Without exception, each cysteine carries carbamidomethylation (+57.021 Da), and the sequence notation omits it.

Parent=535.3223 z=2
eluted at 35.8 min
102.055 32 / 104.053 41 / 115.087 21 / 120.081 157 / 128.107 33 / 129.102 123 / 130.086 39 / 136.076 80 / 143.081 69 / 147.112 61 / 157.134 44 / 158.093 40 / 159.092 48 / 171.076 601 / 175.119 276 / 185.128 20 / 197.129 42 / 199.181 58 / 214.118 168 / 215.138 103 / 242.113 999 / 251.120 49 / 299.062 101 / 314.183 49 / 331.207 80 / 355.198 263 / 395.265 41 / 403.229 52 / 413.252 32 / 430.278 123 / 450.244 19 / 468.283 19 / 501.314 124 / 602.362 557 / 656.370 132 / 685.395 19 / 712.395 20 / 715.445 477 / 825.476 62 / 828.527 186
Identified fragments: y1 at 175.12, y3 at 331.21, y4 at 430.28, y5 at 501.31, y6 at 602.36, y7 at 715.45, y8 at 828.53, b2 at 171.08, b3 at 242.11, b4 at 355.20, b5 at 468.28, y1-NH3 at 158.09, y3-NH3 at 314.18, y4-NH3 at 413.25, a2 at 143.08, a3 at 214.12, internal-AL-CO at 157.13, internal-AL at 185.13, internal-IT-H2O at 197.13, internal-IT at 215.14
Peptide call: [Acetyl]-GAALITAVGVR
Posterior probability: 99%
Modifications: acetylation on the N-terminus
Elemental formula: C47H84N14O14
Calculated monoisotopic mass: 1068.6291 Da
Mass error: +0.8 ppm
Matched intensity: 78%
Backbone bonds with an ion: 8 of 10
Source protein: Hexokinase-1 (HK1, P19367)
Species: Homo sapiens
Precursor neutral mass: 1068.630 Da

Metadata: The sample was prepared from Homo sapiens. Sample details: run type: fraction series; material: post-mortem brain tissue; clinical group: dementia; fraction: ERLIC fraction 04. Enzyme: trypsin. Ion dissociation was performed by HCD.